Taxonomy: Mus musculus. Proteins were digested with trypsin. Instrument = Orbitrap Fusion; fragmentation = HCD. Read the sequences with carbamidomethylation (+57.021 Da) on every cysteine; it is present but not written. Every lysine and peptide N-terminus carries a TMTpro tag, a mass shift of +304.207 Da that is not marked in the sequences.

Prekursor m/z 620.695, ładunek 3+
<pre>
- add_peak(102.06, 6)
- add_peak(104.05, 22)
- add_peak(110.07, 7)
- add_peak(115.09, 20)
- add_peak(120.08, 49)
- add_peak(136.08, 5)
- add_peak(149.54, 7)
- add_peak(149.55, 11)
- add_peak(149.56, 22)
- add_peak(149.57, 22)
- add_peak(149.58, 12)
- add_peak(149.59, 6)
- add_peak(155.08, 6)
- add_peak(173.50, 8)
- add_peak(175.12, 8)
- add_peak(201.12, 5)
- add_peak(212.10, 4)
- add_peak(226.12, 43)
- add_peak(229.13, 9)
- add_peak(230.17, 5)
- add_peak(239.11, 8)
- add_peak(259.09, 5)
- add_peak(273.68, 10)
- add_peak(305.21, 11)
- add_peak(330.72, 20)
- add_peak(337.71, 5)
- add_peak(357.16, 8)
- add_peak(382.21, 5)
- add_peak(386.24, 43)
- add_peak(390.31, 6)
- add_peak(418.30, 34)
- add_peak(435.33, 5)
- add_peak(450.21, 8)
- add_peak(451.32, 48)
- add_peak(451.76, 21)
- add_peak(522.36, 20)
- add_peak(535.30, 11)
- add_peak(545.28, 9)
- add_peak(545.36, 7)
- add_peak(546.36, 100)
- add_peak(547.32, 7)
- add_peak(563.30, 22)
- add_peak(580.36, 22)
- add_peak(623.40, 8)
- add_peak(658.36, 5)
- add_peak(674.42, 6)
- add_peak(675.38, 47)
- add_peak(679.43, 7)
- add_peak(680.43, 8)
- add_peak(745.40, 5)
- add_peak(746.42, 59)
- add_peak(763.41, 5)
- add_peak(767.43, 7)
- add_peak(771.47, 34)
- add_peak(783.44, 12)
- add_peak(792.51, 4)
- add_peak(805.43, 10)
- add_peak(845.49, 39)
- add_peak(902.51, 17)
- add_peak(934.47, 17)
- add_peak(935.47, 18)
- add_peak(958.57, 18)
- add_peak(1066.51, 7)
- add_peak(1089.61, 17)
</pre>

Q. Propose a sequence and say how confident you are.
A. IQPQMLVAGATSIAR (confident, 99%)

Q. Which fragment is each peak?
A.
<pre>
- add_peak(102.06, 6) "?"
- add_peak(104.05, 22) "immonium M"
- add_peak(110.07, 7) "?"
- add_peak(115.09, 20) "?"
- add_peak(120.08, 49) "?"
- add_peak(136.08, 5) "?"
- add_peak(149.54, 7) "?"
- add_peak(149.55, 11) "?"
- add_peak(149.56, 22) "?"
- add_peak(149.57, 22) "?"
- add_peak(149.58, 12) "?"
- add_peak(149.59, 6) "?"
- add_peak(155.08, 6) "?"
- add_peak(173.50, 8) "?"
- add_peak(175.12, 8) "y1"
- add_peak(201.12, 5) "?"
- add_peak(212.10, 4) "?"
- add_peak(226.12, 43) "?"
- add_peak(229.13, 9) "y2-NH3"
- add_peak(230.17, 5) "?"
- add_peak(239.11, 8) "?"
- add_peak(259.09, 5) "?"
- add_peak(273.68, 10) "?"
- add_peak(305.21, 11) "cleaved tag"
- add_peak(330.72, 20) "?"
- add_peak(337.71, 5) "?"
- add_peak(357.16, 8) "internal-PQM"
- add_peak(382.21, 5) "?"
- add_peak(386.24, 43) "?"
- add_peak(390.31, 6) "a1"
- add_peak(418.30, 34) "b1"
- add_peak(435.33, 5) "?"
- add_peak(450.21, 8) "?"
- add_peak(451.32, 48) "?"
- add_peak(451.76, 21) "?"
- add_peak(522.36, 20) "?"
- add_peak(535.30, 11) "?"
- add_peak(545.28, 9) "?"
- add_peak(545.36, 7) "?"
- add_peak(546.36, 100) "b2"
- add_peak(547.32, 7) "y5"
- add_peak(563.30, 22) "?"
- add_peak(580.36, 22) "?"
- add_peak(623.40, 8) "?"
- add_peak(658.36, 5) "?"
- add_peak(674.42, 6) "?"
- add_peak(675.38, 47) "y7"
- add_peak(679.43, 7) "?"
- add_peak(680.43, 8) "?"
- add_peak(745.40, 5) "?"
- add_peak(746.42, 59) "y8"
- add_peak(763.41, 5) "?"
- add_peak(767.43, 7) "?"
- add_peak(771.47, 34) "b4"
- add_peak(783.44, 12) "?"
- add_peak(792.51, 4) "?"
- add_peak(805.43, 10) "?"
- add_peak(845.49, 39) "y9"
- add_peak(902.51, 17) "b5"
- add_peak(934.47, 17) "?"
- add_peak(935.47, 18) "?"
- add_peak(958.57, 18) "y10"
- add_peak(1066.51, 7) "?"
- add_peak(1089.61, 17) "y11"
</pre>

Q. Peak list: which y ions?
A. y1, y5, y7, y8, y9, y10 and y11.

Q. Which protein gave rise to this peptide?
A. Vinculin (Vcl, Q64727), residues 744 to 758.

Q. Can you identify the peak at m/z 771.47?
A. The annotation at m/z 771.47 is b4, which stands for the first 4 residues (IQPQ), charge 1+.